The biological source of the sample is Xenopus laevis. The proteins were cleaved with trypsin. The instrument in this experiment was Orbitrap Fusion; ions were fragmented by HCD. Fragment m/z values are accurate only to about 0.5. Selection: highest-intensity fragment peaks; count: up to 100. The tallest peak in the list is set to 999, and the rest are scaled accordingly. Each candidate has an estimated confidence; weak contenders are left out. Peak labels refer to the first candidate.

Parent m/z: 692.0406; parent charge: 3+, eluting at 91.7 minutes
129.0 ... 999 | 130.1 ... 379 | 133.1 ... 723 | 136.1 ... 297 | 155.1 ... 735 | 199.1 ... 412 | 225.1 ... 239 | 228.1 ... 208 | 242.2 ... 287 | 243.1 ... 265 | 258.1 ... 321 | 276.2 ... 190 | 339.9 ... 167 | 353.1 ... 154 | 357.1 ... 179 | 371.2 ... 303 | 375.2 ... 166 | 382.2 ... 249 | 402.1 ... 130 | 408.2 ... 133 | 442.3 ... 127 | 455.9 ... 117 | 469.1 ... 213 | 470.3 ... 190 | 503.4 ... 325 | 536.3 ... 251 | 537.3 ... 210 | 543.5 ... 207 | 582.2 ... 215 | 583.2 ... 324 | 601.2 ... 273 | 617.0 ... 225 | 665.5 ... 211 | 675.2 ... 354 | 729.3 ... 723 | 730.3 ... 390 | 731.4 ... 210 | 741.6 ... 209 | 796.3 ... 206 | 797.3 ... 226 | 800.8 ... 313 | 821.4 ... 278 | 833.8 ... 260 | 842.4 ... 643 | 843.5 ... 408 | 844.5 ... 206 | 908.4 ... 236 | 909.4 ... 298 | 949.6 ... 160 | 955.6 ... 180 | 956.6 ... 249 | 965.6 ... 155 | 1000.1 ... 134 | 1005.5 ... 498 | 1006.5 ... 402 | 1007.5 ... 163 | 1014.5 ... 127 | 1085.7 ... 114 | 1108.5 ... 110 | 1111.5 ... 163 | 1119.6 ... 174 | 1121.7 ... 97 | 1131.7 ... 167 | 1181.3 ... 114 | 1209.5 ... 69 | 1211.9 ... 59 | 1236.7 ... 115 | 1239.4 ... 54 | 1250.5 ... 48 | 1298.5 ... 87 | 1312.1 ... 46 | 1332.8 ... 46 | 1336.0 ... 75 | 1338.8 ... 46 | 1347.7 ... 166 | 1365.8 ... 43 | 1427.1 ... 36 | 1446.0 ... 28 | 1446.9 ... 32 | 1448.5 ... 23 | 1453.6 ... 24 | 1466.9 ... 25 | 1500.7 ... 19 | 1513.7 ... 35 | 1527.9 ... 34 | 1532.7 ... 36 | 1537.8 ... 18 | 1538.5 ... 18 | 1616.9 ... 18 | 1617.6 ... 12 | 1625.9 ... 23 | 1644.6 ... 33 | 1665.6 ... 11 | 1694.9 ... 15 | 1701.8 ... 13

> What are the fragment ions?
y2+ +EK	276.2
y4+ +FL	536.3
y7+ +GDI	821.4
y8+ +S	908.4
y9+ +P	1005.5
y9++	503.4
y10+ +N	1119.6
y11++ +I	617.0
b3+ +MIH	382.2
b4+ +S	469.1
b5+ +L	582.2
b6+ +F	729.3
b7+ +L	842.4
y1-H2O+	129.0
y3-H2O+	371.2
b11-NH3+	1236.7
b8+ or b17-H2O++	955.6
b6+ isotope	730.3
y9+ isotope	1006.5

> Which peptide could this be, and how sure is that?
MIHSLFLINPSGDIFLEK [very strong]

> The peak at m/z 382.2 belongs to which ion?
At m/z 382.2: b3+, corresponding to the first 3 residues (MIH), charge 1+.